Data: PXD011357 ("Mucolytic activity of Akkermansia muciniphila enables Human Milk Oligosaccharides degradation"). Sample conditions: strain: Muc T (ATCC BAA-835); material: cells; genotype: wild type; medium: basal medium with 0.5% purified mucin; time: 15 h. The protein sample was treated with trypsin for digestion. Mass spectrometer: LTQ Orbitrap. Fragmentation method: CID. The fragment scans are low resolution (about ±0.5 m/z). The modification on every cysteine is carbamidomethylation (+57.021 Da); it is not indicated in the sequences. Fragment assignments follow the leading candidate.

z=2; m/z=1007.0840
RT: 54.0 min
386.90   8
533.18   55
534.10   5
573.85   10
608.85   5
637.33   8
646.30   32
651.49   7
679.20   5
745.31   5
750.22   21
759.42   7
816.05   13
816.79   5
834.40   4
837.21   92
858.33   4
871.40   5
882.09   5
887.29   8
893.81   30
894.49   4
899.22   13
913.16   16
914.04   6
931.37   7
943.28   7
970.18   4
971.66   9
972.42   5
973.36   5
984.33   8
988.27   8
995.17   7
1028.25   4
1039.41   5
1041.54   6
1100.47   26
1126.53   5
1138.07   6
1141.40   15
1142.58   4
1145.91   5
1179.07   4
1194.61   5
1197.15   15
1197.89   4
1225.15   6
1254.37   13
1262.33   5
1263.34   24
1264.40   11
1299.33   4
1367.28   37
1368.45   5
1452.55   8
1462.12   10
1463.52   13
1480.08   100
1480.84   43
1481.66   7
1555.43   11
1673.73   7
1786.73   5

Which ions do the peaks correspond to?
533.18 is y4 | 534.10 is y4 isotope | 637.33 is b6 | 646.30 is y5 | 750.22 is b7 | 759.42 is y6 | 816.05 is y7 | 837.21 is y15++ | 887.29 is y8 | 893.81 is y16++ | 913.16 is b8 | 914.04 is b8 isotope | 984.33 is y9-NH3 | 1100.47 is y10 | 1126.53 is b10 | 1254.37 is b12 | 1263.34 is y11 | 1264.40 is y11 isotope | 1463.52 is b14-NH3 | 1673.73 is y15 | 1786.73 is y16

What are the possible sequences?
1. LILPVTLYVNAGILPECK (secure, 99%)

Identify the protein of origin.
Biotin/lipoyl attachment domain-containing protein (Amuc_0947, B2UQP4), residues 309 to 326.